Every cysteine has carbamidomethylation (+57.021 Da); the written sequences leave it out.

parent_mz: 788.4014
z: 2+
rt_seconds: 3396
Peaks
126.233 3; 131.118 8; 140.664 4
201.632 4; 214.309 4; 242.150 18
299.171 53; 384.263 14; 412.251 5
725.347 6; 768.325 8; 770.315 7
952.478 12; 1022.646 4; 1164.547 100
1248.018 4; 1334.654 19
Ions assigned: y(5) 725.347, y(9) 1164.547, y(11) 1334.654, b(2) 242.150, b(3) 299.171
Top candidate: IQGIPDNICYINR [90%]
Modified residues: only the fixed ones | Formula: C68H110N20O21S | Explained intensity: 72% | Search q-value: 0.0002 | From protein: DNA, SC020 (AO090020000381, Q2U4D9) | Protein positions: 329-341 | Organism: Aspergillus oryzae | Residues whose order the peaks leave open: I1-Q2, P5-I8, C9-R13

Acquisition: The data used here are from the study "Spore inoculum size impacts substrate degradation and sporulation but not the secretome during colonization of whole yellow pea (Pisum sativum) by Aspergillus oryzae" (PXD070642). The study's record names Lathyrus oleraceus and Aspergillus oryzae RIB40. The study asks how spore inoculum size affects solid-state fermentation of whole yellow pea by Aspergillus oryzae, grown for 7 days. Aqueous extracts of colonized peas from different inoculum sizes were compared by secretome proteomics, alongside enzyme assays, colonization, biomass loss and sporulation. Experimental condition: material: aqueous extract of colonized pea; time: 7 days; medium: whole yellow pea (solid-state fermentation). Peptides were produced with trypsin as the protease. Tandem mass spectra were obtained on Orbitrap Exploris 480.